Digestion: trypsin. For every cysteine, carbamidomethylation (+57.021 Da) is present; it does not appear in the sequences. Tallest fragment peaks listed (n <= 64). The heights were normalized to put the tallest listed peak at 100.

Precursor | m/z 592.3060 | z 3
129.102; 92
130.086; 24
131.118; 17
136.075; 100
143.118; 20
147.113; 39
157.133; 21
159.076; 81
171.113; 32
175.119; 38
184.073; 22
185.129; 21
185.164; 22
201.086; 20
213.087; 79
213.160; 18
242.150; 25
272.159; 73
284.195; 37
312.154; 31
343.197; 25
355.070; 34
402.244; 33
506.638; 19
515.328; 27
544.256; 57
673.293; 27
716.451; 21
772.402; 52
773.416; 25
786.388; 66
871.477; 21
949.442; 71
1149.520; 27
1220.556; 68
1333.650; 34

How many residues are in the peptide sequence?
16 residues in total.

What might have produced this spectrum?
#1 TGLAVIAAEYLEHMEK | 0.99

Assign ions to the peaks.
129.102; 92 [y1-H2O]
130.086; 24 [y1-NH3]
131.118; 17 [unknown]
136.075; 100 [imm(Y)]
143.118; 20 [int. GL-CO]
147.113; 39 [y1]
157.133; 21 [int. LA-CO]
159.076; 81 [b2]
171.113; 32 [int. GL]
175.119; 38 [unknown]
184.073; 22 [unknown]
185.129; 21 [int. LA]
185.164; 22 [int. VI-CO]
201.086; 20 [int. AE]
213.087; 79 [unknown]
213.160; 18 [int. VI]
242.150; 25 [int. GLA]
272.159; 73 [b3]
284.195; 37 [int. LAV]
312.154; 31 [unknown]
343.197; 25 [b4]
355.070; 34 [unknown]
402.244; 33 [unknown]
506.638; 19 [unknown]
515.328; 27 [unknown]
544.256; 57 [y4]
673.293; 27 [y5]
716.451; 21 [unknown]
772.402; 52 [unknown]
773.416; 25 [unknown]
786.388; 66 [y6]
871.477; 21 [unknown]
949.442; 71 [y7]
1149.520; 27 [y9]
1220.556; 68 [y10]
1333.650; 34 [y11]

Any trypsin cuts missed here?
No, none.

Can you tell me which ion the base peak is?
m/z 136.075 = imm(Y); the immonium ion of tyrosine.

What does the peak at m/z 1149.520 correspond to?
The identity of the m/z 1149.520 peak is y9: the last 9 residues (AEYLEHMEK), charge 1+.